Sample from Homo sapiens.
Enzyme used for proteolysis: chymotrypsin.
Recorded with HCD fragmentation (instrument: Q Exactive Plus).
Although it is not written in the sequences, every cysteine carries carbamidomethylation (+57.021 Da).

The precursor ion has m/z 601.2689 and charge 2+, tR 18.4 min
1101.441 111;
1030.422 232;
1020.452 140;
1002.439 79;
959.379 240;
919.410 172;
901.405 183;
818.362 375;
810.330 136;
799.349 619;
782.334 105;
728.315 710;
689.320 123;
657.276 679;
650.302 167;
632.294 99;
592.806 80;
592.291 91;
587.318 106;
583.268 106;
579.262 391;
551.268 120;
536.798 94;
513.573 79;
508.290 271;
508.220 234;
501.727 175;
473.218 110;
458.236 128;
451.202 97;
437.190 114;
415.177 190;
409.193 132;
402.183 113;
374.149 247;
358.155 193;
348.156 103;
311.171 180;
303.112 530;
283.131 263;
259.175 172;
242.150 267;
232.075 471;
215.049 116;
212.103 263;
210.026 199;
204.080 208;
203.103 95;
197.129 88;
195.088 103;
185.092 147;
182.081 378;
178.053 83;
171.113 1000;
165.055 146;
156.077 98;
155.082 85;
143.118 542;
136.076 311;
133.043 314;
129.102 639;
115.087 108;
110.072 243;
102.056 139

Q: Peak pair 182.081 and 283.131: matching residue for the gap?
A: A residue mass of 101.048, that of threonine (T), matches the observed gap of 101.050.

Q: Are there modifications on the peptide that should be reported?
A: None.

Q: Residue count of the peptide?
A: The peptide has 11 residues.

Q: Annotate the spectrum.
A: y1 +Y at 182.081; y2 +T at 283.131; y6 at 657.276; b4 at 458.236; b6 +SS at 632.294; b7 +G at 689.320; b8 +E at 818.362; b9 +T at 919.410; b10 +T at 1020.452; b9-H2O at 901.405; b9-H2O++ at 451.202; b10-H2O at 1002.439; b10-H2O++ at 501.727; E immonium at 102.056; Y immonium at 136.076

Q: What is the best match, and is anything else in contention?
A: RSVDSSGETTY
Confidence in the match: confident, 99%

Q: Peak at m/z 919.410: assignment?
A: m/z 919.410 is b9: the first 9 residues (RSVDSSGET), charge 1+.

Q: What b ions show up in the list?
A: b4, b6, b7, b8, b9 and b10.